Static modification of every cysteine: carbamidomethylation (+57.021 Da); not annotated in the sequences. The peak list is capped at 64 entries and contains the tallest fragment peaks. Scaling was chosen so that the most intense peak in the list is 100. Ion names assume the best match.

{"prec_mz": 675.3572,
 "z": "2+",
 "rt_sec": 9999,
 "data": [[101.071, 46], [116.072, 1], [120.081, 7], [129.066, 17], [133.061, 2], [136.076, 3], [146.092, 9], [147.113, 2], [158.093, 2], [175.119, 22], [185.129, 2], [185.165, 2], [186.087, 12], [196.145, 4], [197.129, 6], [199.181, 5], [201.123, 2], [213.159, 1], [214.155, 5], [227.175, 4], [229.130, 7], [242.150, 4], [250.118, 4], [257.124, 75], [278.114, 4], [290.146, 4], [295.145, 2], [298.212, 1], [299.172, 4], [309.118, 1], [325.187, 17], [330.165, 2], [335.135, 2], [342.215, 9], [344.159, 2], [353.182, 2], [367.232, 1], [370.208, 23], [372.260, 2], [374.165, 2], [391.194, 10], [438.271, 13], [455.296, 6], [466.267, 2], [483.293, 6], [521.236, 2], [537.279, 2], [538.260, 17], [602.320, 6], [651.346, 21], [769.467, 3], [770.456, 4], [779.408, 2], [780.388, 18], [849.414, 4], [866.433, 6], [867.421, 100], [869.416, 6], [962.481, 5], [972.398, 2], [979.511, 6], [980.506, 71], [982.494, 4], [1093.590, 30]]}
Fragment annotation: 101.071 is a2 | 120.081 is immonium F | 129.066 is b2 | 158.093 is y1-NH3 | 175.119 is y1 | 186.087 is internal-GQ | 199.181 is internal-LL-CO | 201.123 is internal-LS | 214.155 is internal-QL-CO | 227.175 is internal-LL | 229.130 is a3 | 242.150 is internal-QL | 257.124 is b3 | 290.146 is y2 | 299.172 is internal-GQL | 330.165 is internal-LSE | 342.215 is a4 | 353.182 is b4-NH3 | 370.208 is b4 | 374.165 is y3-NH3 | 391.194 is y3 | 455.296 is a5 | 466.267 is b5-NH3 | 483.293 is b5 | 521.236 is y4-NH3 | 538.260 is y4 | 602.320 is y10-H2O(2+) | 651.346 is y5 | 780.388 is y6 | 849.414 is y7-H2O | 867.421 is y7 | 980.506 is y8 | 1093.590 is y9
Peptide call: AGQLLSELFTN(+0.98)R
Match probability: 75%
Lower-ranked matches: AGQLISELFTN(+0.98)R - 25%

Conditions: The sample analysed here came from Homo sapiens. Recorded for this sample: method: Q Exactive, LC-MS/MS. The enzyme used for digestion was trypsin. Method used for fragmentation: HCD.